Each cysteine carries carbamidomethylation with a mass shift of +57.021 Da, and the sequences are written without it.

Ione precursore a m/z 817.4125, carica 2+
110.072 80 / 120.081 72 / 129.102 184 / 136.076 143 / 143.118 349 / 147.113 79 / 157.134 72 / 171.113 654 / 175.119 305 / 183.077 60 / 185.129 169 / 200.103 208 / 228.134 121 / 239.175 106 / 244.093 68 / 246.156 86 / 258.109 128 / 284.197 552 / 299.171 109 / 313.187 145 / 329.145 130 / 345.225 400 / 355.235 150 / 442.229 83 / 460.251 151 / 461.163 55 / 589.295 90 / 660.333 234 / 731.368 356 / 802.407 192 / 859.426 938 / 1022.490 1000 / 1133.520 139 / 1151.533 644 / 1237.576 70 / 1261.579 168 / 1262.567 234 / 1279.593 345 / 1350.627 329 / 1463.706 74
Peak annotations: 175.119 (y1 +R), 246.156 (y2 +A), 345.225 (y3 +V), 460.251 (y4 +D), 589.295 (y5 +E), 660.333 (y6 +A), 731.368 (y7 +A), 802.407 (y8 +A), 859.426 (y9 +G), 1022.490 (y10 +Y), 1151.533 (y11 +E), 1279.593 (y12 +Q), 1350.627 (y13 +A), 1463.706 (y14 +L), 171.113 (b2 +AV), 284.197 (b3 +L), 355.235 (b4 +A), 1133.520 (y11-18), 1261.579 (y12-18), 1262.567 (y12-17), 143.118 (a2), 157.134 (internal LA-28), 185.129 (internal LA), 200.103 (internal AQ), 258.109 (internal QE), 313.187 (internal LAQ), 329.145 (internal AQE), 442.229 (internal LAQE), 136.076 (imm(Y))
Peptide call: AVLAQEYGAAAEDVAR
Certainty: 99%
Mods: none
Chemical formula: C70H112N20O25
Calculated monoisotopic mass: 1632.8107 Da
Precursor error: -0.2 ppm
Explained intensity: 89%
Backbone bonds with an ion: 14 of 15
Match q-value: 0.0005
Termini: one end was not made by the enzyme

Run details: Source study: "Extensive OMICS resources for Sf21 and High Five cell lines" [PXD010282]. Species listed for the study: Spodoptera frugiperda and Trichoplusia ni. Sample details: strain: Sf21; material: cells; extract: tryptic peptides, high pH reversed-phase prefractionated; method: MaxQuant Andromeda peak list, HCD FTMS. enzyme=trypsin. Fragments with a clear isotope pattern were recalculated as singly charged ions.